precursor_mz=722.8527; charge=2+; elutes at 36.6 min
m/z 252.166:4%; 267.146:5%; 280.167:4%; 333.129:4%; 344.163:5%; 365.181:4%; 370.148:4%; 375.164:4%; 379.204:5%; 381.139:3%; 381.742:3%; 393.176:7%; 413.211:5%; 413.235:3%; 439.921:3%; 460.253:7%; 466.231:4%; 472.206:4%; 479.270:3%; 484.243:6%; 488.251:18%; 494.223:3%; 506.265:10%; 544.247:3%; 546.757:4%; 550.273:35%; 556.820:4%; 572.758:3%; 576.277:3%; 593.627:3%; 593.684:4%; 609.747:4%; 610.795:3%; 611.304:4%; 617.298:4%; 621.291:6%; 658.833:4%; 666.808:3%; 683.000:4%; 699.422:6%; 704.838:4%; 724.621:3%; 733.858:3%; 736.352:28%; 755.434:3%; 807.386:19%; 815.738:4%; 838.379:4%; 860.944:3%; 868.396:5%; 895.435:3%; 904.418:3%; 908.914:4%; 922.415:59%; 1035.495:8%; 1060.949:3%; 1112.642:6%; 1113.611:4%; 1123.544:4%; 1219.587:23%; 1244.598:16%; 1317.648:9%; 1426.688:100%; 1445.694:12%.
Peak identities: 379.204 [y3]; 550.273 [y6]; 736.352 [y7]; 807.386 [y8]; 922.415 [y9]; 1035.495 [y10]; 1219.587 [y12]; 658.833 [y13^2]; 895.435 [b8]; 904.418 [y9-H2O]; 393.176 [b4-NH3]; 506.265 [b5-NH3]; 621.291 [b6-NH3]; 484.243 [PSIDA internal]
Interpretation: QPPSIDAWGGGGFR, probability 99%
Modifications: none | Calculated monoisotopic mass: 1443.6895 Da | Mass error: +0.9 ppm | Explained intensity: 39% | Source protein: Mth938-like membrane protein (CCNA_02068, A0A0H3C8W3) | Taxon: Caulobacter vibrioides | Observed mass: 1443.691 Da | Order not shown by the fragments: P3-S4, G12-R14

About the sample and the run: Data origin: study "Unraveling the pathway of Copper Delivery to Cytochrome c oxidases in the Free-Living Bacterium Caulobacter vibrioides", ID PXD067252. Source species: Caulobacter vibrioides NA1000. Experimental condition: strain: NA1000; material: whole cells. Enzymatic digestion was performed using trypsin. Spectrometer: timsTOF Pro.